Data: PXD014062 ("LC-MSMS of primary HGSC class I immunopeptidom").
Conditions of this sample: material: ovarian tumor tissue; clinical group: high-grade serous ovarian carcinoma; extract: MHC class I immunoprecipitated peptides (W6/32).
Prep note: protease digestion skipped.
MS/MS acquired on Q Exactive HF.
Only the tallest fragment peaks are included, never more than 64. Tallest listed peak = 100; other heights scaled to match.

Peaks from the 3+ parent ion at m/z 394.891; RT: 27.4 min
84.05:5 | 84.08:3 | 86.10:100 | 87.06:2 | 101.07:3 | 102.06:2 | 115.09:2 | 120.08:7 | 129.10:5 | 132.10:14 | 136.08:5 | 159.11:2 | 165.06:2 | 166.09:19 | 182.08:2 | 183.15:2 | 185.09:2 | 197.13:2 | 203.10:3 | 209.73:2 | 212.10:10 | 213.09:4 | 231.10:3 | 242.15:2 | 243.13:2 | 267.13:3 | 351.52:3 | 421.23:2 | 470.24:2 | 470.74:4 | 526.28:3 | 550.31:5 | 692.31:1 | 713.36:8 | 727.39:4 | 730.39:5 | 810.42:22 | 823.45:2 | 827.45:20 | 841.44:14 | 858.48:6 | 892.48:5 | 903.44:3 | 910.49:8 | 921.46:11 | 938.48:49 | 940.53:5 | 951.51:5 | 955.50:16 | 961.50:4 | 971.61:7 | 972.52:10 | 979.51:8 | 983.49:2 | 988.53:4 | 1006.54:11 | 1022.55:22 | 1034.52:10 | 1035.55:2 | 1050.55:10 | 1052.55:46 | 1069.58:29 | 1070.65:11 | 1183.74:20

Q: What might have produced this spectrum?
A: IPNKNRAEQL, probability 0.99

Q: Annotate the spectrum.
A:
84.05 → Imm-E-H2O
84.08 → Imm-K-NH3
86.10 → Imm-L/I
87.06 → Imm-N
101.07 → Imm-Q
102.06 → Imm-E
132.10 → y1+
183.15 → a2+
212.10 → internal PN
242.15 → y2-H2O+
243.13 → y2-NH3+
421.23 → y7-NH3++
526.28 → b9++
713.36 → y6-NH3+
730.39 → y6+
841.44 → y7-NH3+
858.48 → y7+
955.50 → y8-NH3+
972.52 → y8+
1034.52 → b9-NH3+
1052.55 → y9-NH3+
1069.58 → y9+

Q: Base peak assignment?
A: The peak at m/z 86.10 comes from Imm-L/I, that is, the immonium ion of leucine or isoleucine.